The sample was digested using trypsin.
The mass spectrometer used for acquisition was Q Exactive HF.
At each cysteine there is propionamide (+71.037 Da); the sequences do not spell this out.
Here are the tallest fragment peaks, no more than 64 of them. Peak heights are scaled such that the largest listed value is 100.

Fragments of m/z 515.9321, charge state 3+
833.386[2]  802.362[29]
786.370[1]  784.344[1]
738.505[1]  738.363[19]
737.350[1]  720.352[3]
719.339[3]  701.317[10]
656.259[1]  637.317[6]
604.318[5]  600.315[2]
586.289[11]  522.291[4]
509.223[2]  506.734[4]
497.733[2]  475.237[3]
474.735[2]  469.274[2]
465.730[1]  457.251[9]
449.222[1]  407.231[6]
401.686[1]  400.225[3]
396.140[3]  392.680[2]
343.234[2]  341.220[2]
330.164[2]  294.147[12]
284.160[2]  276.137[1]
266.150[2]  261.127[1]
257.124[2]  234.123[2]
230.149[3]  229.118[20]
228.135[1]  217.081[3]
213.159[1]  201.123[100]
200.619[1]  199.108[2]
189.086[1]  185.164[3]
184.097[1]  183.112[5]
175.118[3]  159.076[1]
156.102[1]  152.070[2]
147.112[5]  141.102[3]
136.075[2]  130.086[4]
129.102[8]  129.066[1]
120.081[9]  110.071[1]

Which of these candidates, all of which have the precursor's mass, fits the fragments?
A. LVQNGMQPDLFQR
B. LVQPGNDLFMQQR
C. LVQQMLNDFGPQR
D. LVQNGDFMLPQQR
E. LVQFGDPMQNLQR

Answer: C

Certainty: 99%
Assigned peaks: immonium F at 120.08, y(1) at 175.12, a(2) at 185.16, y(3)^2+ at 200.62, b(2) at 213.16, y(5)-NH3^2+ at 294.15, b(3) at 341.22, y(3) at 400.23, y(4) at 457.25, b(4) at 469.27, b(5) at 600.32, y(5) at 604.32, y(6) at 719.34, y(7) at 833.39